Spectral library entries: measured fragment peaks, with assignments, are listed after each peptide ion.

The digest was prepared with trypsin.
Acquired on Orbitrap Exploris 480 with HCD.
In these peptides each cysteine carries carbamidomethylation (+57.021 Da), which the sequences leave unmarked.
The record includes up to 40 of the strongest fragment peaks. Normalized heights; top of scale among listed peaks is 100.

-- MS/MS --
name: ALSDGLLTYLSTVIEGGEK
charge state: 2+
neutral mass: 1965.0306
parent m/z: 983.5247
Product m/z	RelativeIntensity	label
120.081	34
129.102	22	y1-H2O
136.076	30	immonium Y
147.113	18	y1
157.134	43	a2
159.092	19
175.119	18
185.129	38	b2
201.123	18	LS internal
228.975	17
229.118	15
243.134	36	IE internal
260.088	23	SDG internal
261.124	16
286.139	17	DGL internal
312.156	20
342.203	22	VIE internal
373.172	15	y4-NH3
390.198	41	y4
426.198	21	b5-H2O
444.206	33	b5
512.272	17
519.241	43	y5
529.297	31	a6
539.284	25	b6-H2O
557.296	31	b6
632.326	40	y6
731.394	18	y7
832.441	23	y8
919.471	62	y9
1032.557	57	y10
1054.632	19
1195.620	59	y11
1280.723	14
1296.668	100	y12
1324.695	36
1325.700	42
1344.720	14
1409.755	67	y13
1468.693	15
Estimated probability: 99%

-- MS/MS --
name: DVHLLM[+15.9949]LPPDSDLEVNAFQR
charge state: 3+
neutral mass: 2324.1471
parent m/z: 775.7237
Product m/z	RelativeIntensity	label
120.081	25	immonium F
129.102	18
136.076	28
147.113	9
169.134	9
175.119	29	y1
200.139	11
201.123	14
213.086	9	PD internal
243.134	9	LE internal
303.178	10	y2
310.139	23	PPD internal
352.161	33	b3
363.186	11	b6++
415.143	14	PDSD internal
450.246	21	y3
465.246	33	b4
494.186	14
512.198	50	PPDSD internal
521.283	26	y4
578.329	36	b5
618.299	9	y5-NH3
635.326	68	y5
661.365	11	b6-CH4SO
725.365	89	b6
734.395	78	y6
735.853	9	y13-NH3++
736.361	9	y13-NH3++ isotope
744.359	56	y13++
754.325	15
810.456	15	a7
838.449	100	b7
846.417	9	y7-NH3
863.437	77	y7
976.522	26	y8
1091.552	16	y9
1178.582	20	y10
1293.610	12	y11
1349.641	19	b12
1390.662	32	y12
Estimated probability: 99%

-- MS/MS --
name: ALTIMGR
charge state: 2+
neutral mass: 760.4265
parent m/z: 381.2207
Product m/z	RelativeIntensity	label
129.102	3
130.086	2
143.118	1
147.113	3
157.134	89	a2
158.092	4	y1-NH3
169.133	4
175.119	12	y1
185.129	26	b2
187.144	38	LT-CO internal
189.070	1	MG internal
197.128	7	LT-H2O internal
215.114	6	y2-NH3
215.139	15	LT internal
217.137	2
228.989	2
232.140	9	y2
238.636	2	y4++
268.166	7	b3-H2O
286.176	6	b3
300.156	2
310.176	2
329.669	3
336.697	6	y6-H2O++
346.153	11	y3-NH3
353.255	4
363.181	47	y3
372.216	4	precursor-H2O++
433.246	1
476.265	31	y4
533.287	5
545.329	2
546.331	6
559.303	3	y5-H2O
560.292	2
577.312	100	y5
587.297	19
658.334	1
672.382	3	y6-H2O
690.396	2	y6
Estimated probability: 99%

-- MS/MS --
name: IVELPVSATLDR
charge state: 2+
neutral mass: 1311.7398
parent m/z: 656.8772
Product m/z	RelativeIntensity	label
129.102	8
130.086	3
136.076	6
147.113	6
155.082	4	AT-H2O internal
169.133	10	PV-CO internal
173.092	11	AT internal
175.119	12	y1
185.165	44	a2
197.129	7	PV internal
201.087	15
213.160	43	b2
215.138	6	TL internal
216.098	5
228.968	8
229.000	3
229.119	6	VE internal
243.135	4	EL internal
300.158	4
342.202	39	b3
429.738	8	y8++
473.778	4
556.346	4
577.304	3
578.302	4
579.303	5
662.345	13	y6
747.405	3
748.412	7
749.411	10
761.416	4	y7
840.457	3	y8-H2O
858.467	100	y8
895.481	4
896.487	7
946.548	8
971.551	12	y9
1059.568	4
1100.592	30	y10
1111.571	5
Estimated probability: 99%

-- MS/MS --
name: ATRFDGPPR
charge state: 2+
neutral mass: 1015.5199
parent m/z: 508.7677
Product m/z	RelativeIntensity	label
129.102	26
136.076	10
143.118	7
145.097	8	a2
147.113	7
155.082	7	b2-H2O
157.134	21
171.113	18
173.092	7	b2
175.119	24	y1
185.129	9
199.107	8
214.119	9
255.144	6	y2-NH3
312.167	9	b3-NH3
329.192	8	b3
387.239	10
409.219	7	y4-NH3
414.209	7	y7-NH3++
426.246	100	y4
451.757	7
486.754	7
491.252	7
499.761	14	precursor-H2O++
500.259	15	precursor-H2O++ isotope
519.299	7
540.286	7
541.275	11	y5
591.288	73	b5
648.309	30	b6
654.367	14
688.341	20	y6
703.348	14
719.361	12
749.370	13
802.416	7
817.431	18
827.411	12	y7-NH3
832.440	12
918.476	14
Estimated probability: 99%

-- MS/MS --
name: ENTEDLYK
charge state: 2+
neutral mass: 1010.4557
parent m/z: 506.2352
Product m/z	RelativeIntensity	label
120.081	4
129.102	100	y1-H2O
130.086	24	y1-NH3
136.076	18	immonium Y
147.113	43	y1
169.134	9
175.119	13
181.061	7
185.165	7
197.129	11
199.072	6
199.180	7
209.056	4
215.139	9
226.082	12	b2-H2O
242.186	4
243.133	10
244.094	7	b2
244.164	6
260.197	6
304.161	38
310.176	21	y2
327.130	4	b3-H2O
346.125	6	TED internal
361.672	8
371.231	4
423.259	7	y3
538.287	16	y4
554.162	5
583.320	6
649.326	5	y5-H2O
661.306	4
667.329	11	y5
720.383	5
722.334	9
768.375	12	y6
807.412	12
816.444	6
920.494	9
1033.580	5
Estimated probability: 99%